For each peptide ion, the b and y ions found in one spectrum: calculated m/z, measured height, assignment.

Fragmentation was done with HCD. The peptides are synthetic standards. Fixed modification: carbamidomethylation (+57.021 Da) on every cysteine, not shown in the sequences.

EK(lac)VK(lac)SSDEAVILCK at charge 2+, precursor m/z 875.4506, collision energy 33
147.113 21 = y1, 330.166 100 = b2, 429.234 42 = b3, 629.350 6 = b4, 1118.521 9 = b9

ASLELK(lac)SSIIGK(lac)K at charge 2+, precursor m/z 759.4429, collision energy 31
147.113 46 = y1, 159.076 40 = b2, 272.160 46 = b3, 347.229 18 = y2, 401.203 35 = b4, 404.250 68 = y3,
501.279 2 = b9++, 514.287 12 = b5, 517.334 40 = y4, 559.345 7 = y9++, 623.866 3 = y10++, 630.419 9 = y5,
680.408 2 = y11++, 714.403 20 = b6, 717.451 47 = y6, 801.435 2 = b7, 804.483 100 = y7, 888.467 8 = b8,
1004.599 83 = y8, 1117.683 23 = y9, 1246.725 14 = y10, 1359.809 7 = y11

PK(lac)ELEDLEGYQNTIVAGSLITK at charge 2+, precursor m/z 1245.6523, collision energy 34
147.113 11 = y1, 248.160 24 = y2, 298.176 85 = b2, 361.245 23 = y3, 427.219 100 = b3, 540.303 38 = b4,
561.361 13 = y5, 618.382 24 = y6, 669.345 31 = b5, 689.419 31 = y7, 784.372 37 = b6, 788.488 34 = y8,
795.370 8 = b13++, 897.456 9 = b7, 901.572 8 = y9, 1026.499 20 = b8, 1116.662 16 = y11, 1244.721 12 = y12,
1246.584 13 = b10, 1464.806 23 = y14, 1593.848 12 = y15

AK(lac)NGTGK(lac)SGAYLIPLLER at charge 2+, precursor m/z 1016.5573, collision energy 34
175.119 23 = y1, 272.160 16 = b2, 304.162 7 = y2, 386.203 7 = b3, 417.246 4 = y3, 443.225 2 = b4,
473.235 1 = b9++, 530.330 3 = y4, 627.382 100 = y5, 740.466 16 = y6, 853.551 12 = y7, 1016.614 16 = y8,
1087.651 7 = y9, 1144.672 30 = y10, 1231.704 44 = y11, 1431.821 7 = y12, 1488.842 20 = y13, 1589.890 4 = y14,
1646.911 9 = y15, 1760.954 8 = y16